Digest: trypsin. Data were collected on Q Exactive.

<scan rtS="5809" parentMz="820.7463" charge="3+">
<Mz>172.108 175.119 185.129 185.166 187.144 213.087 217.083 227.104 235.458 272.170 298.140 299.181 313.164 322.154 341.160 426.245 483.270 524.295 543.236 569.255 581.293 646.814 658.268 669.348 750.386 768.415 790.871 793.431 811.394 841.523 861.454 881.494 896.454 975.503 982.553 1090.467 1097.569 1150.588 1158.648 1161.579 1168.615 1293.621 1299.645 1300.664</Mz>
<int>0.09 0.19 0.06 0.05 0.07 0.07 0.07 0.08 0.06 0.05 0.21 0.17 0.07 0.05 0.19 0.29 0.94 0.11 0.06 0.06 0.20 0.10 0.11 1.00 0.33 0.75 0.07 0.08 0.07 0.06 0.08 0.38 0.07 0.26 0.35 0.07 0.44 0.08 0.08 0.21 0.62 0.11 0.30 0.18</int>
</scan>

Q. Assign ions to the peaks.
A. 175.12 y_1 +R, 272.17 y_2 +P, 426.25 y_4 +PG, 483.27 y_5 +G, 669.35 y_6 +W, 768.42 y_7 +V, 881.49 y_8 +L, 982.55 y_9 +T, 1097.57 y_10 +D, 1168.62 y_11 +A, 1299.65 y_12 +M, 299.18 b_3 +AAR, 524.30 b_6 +PGA, 750.39 b_8 +PE, 975.50 b_11 +APG, 1161.58 b_12 +W, 581.29 b_12++, 646.81 b_13++ +M, 896.45 b_18++, 1150.59 y_11-H2O, 811.39 y_15-H2O++, 217.08 int(DT), 227.10 int(PE), 298.14 int(APE), 341.16 int(PGW), 543.24 int(PGWMA), 658.27 int(PGWMAD)

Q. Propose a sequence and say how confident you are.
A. AARPGAPEAPGWMADTLVWGPGPR - 0.99

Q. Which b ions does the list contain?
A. b3, b6, b8, b11, b12, b13 and b18.

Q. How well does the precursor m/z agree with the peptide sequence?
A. Against the calculated m/z of 820.7462, the error is +0.1 ppm.

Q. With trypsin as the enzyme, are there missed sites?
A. No missed cleavages.

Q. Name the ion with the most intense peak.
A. m/z 669.348 = y_6; the last 6 residues (WGPGPR), charge 1+.